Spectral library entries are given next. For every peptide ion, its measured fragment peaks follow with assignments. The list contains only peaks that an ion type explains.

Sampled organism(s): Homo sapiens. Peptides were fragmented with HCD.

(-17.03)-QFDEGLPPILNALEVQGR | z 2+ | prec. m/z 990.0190
```text
102.055[1] = immonium E;
120.081[2] = immonium F;
175.119[2] = y1;
183.149[2] = int LP-28;
187.071[2] = int EG;
195.113[1] = int PP;
211.144[2] = int LP;
231.113[2] = a2;
232.140[5] = y2;
245.077[6] = int DE;
259.108[4] = b2;
284.087[2] = int DEG-18;
302.098[32] = int DEG;
308.197[8] = int LPP;
324.192[1] = int LEV-18;
342.203[2] = int LEV;
360.199[5] = y3;
374.135[13] = b3;
413.240[2] = int ALEV;
421.281[5] = int LPPI;
459.267[5] = y4;
475.182[1] = a4;
485.166[1] = b4-18;
503.177[5] = b4;
535.324[2] = int PPILN;
542.188[10] = b5-18;
560.199[17] = b5;
588.310[5] = y5;
605.351[5] = y11^2;
645.367[2] = y12-17^2;
653.878[100] = y12^2;
673.283[2] = b6;
701.394[4] = y6;
772.432[4] = y7;
886.475[8] = y8;
999.559[10] = y9;
1112.643[2] = y10;
1209.696[7] = y11;
1289.724[2] = y12-17;
1306.748[54] = y12
```
Probability correct: 99%

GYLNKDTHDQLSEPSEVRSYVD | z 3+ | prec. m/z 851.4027
```text
101.071[7] = immonium Q;
102.055[6] = immonium E;
110.072[22] = immonium H;
136.076[44] = immonium Y;
173.128[5] = int LS-28;
183.112[5] = int LS-18;
185.092[5] = int PS;
193.097[59] = a2;
200.139[4] = int LN-28;
201.123[8] = int LS;
217.081[7] = int DT;
221.092[35] = b2;
228.134[7] = int LN;
239.113[5] = int TH;
244.092[5] = int DQ;
253.093[5] = int HD;
314.135[4] = int SEP;
334.175[9] = b3;
354.137[5] = int DTH;
522.740[22] = b9^2;
526.258[13] = y9^2;
578.261[9] = b10-17^2;
586.769[22] = b10^2;
639.306[7] = y5;
643.308[6] = b11^2;
677.828[5] = b12-18^2;
678.316[5] = b12-17^2;
686.822[4] = b12^2;
691.338[12] = b6;
738.379[19] = y6;
742.348[6] = b13-18^2;
751.346[5] = b13^2;
774.369[4] = b7-18;
792.391[7] = b7;
867.414[8] = y7;
911.432[4] = b8-18;
929.449[6] = b8;
954.455[19] = y8;
1026.460[4] = b9-18;
1027.457[4] = b9-17;
1033.502[6] = y9-18;
1034.482[5] = y9-17;
1035.478[6] = b18^2;
1044.476[13] = b9;
1051.505[100] = y9;
1052.989[6] = y18^2;
1110.007[5] = y19^2;
1162.535[6] = y10-18;
1163.521[4] = y10-17;
1172.523[4] = b10;
1180.547[15] = y10;
1249.570[4] = y11-18;
1250.565[5] = y11-17;
1267.580[43] = y11;
1380.658[11] = y12;
1491.706[6] = y13-17
```
Probability correct: 99%